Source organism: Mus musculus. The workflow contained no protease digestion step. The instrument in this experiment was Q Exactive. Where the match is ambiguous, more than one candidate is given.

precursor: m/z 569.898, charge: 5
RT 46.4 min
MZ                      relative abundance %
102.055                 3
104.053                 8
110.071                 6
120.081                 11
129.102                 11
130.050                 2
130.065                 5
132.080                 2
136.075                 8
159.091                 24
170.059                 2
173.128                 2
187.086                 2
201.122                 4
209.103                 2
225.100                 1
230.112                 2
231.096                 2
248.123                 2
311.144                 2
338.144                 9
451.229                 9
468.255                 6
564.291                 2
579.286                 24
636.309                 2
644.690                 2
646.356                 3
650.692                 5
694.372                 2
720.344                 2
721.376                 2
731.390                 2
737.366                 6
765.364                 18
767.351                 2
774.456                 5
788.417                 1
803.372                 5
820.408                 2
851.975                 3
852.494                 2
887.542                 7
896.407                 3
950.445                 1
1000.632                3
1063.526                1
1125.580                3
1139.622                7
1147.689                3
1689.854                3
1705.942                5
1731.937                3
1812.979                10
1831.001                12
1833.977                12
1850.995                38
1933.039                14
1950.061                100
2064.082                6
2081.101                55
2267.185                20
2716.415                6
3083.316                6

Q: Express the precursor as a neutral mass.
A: Subtract 1.00728 from the m/z and multiply the result by 5: 2844.454 Da.

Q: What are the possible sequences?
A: [+42.0106]-SAHLQWMVVRNC[+57.0215]SSFLIKRNKQT 0.99

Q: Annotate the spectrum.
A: 102.055 = a1, 104.053 = immonium M, 110.071 = immonium H, 120.081 = immonium F, 130.050 = b1, 159.091 = immonium W, 209.103 = AH internal, 230.112 = y2-H2O, 231.096 = y2-NH3, 248.123 = y2, 338.144 = b3, 451.229 = b4, 579.286 = b5, 646.356 = y5, 650.692 = y16+++, 694.372 = y17+++, 737.366 = a6, 765.364 = b6, 774.456 = y6, 887.542 = y7, 896.407 = b7, 1125.580 = y18-NH3++, 1147.689 = y9, 1833.977 = y15-NH3, 1850.995 = y15, 1933.039 = y16-NH3, 1950.061 = y16, 2064.082 = y17-NH3, 2081.101 = y17, 2267.185 = y18, 2716.415 = y22

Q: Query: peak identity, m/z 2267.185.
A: The annotation at m/z 2267.185 is y18, which stands for the last 18 residues (WMVVRNCSSFLIKRNKQT), charge 1+.

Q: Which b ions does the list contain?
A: b1, b3, b4, b5, b6 and b7.

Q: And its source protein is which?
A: Large ribosomal subunit protein eL28 (Rpl28, P41105), residues 2 to 24.

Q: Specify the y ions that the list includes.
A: y2, y5, y6, y7, y9, y15, y16, y17, y18 and y22.